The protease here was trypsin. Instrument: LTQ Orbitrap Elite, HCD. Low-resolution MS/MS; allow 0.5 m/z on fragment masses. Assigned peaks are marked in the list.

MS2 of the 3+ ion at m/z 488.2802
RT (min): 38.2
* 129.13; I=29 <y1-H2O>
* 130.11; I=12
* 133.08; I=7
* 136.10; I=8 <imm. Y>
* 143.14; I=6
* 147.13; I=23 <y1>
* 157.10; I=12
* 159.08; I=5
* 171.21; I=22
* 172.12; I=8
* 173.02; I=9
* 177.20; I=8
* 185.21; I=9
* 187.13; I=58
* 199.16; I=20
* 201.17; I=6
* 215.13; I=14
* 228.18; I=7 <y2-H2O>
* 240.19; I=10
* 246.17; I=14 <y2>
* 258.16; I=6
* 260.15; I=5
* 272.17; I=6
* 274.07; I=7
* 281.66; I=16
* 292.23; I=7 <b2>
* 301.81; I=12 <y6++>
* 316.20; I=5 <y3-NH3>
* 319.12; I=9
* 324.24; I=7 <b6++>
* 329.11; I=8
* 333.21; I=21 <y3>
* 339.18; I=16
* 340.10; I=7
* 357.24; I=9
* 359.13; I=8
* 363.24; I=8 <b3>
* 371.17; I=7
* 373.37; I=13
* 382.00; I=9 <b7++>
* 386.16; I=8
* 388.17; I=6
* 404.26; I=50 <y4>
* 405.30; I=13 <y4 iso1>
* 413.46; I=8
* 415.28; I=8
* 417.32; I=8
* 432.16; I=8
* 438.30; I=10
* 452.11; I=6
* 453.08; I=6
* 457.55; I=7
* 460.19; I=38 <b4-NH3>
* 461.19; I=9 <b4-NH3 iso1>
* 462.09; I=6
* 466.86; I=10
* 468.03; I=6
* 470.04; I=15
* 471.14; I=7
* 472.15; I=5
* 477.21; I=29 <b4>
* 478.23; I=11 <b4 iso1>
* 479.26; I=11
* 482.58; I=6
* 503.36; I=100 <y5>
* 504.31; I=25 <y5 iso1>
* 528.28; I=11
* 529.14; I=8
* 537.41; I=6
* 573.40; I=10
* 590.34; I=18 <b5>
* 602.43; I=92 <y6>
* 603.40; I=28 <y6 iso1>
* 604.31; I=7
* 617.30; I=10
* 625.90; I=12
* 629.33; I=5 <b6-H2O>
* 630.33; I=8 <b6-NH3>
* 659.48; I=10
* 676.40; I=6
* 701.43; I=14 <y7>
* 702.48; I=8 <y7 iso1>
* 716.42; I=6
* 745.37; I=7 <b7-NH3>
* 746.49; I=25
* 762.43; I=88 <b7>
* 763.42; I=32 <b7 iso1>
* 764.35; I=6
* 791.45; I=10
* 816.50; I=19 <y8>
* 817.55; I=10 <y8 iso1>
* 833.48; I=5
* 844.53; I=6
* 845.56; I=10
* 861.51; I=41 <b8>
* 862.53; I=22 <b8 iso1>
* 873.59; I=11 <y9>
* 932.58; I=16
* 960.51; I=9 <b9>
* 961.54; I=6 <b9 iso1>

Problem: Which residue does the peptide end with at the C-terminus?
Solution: Lysine (K).

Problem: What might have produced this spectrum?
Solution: {"KYANIGDVVVASVK": "99%"}

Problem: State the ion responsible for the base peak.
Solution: The peak at m/z 503.36 is the ion y5, which here means the last 5 residues (VASVK), charge 1+.